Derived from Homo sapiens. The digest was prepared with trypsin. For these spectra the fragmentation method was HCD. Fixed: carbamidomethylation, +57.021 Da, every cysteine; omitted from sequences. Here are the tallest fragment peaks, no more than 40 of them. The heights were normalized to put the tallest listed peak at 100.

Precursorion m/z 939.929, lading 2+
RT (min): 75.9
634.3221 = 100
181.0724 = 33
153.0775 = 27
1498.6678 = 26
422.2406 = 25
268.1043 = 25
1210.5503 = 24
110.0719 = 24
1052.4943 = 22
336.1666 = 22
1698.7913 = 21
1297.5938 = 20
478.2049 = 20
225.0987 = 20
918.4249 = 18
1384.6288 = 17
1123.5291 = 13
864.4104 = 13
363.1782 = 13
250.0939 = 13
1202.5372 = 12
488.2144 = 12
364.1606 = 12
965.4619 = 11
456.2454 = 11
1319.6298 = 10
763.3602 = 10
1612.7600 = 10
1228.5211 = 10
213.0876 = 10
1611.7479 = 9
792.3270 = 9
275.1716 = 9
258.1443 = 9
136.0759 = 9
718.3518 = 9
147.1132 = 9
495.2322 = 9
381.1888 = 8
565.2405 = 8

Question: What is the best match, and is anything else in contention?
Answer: [+43.0058]-HSLNSSSASTTEPDFQK - confident

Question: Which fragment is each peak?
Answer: immonium H = 110.0719, y1 = 147.1132, a1 = 153.0775, b1 = 181.0724, internal PD = 213.0876, b2-H2O = 250.0939, y2-NH3 = 258.1443, b2 = 268.1043, y2 = 275.1716, b3-H2O = 363.1782, b3 = 381.1888, y3 = 422.2406, b4-NH3 = 478.2049, internal PDFQ = 488.2144, b4 = 495.2322, b5-NH3 = 565.2405, y5 = 634.3221, y6 = 763.3602, y7 = 864.4104, y8 = 965.4619, y9 = 1052.4943, y10 = 1123.5291, y11 = 1210.5503, b12-NH3 = 1228.5211, y12 = 1297.5938, y13 = 1384.6288, y14 = 1498.6678, y15 = 1611.7479, y15 iso1 = 1612.7600, y16 = 1698.7913

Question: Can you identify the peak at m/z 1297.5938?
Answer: Ion y12 is the peak at m/z 1297.5938: the last 12 residues (SSASTTEPDFQK), charge 1+.

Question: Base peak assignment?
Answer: Ion y5 is the peak at m/z 634.3221: the last 5 residues (PDFQK), charge 1+.

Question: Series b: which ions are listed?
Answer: b1, b2, b3 and b4.

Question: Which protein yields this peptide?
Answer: Leucine-rich PPR motif-containing protein, mitochondrial (LRPPRC, P42704), residues 1021 to 1037.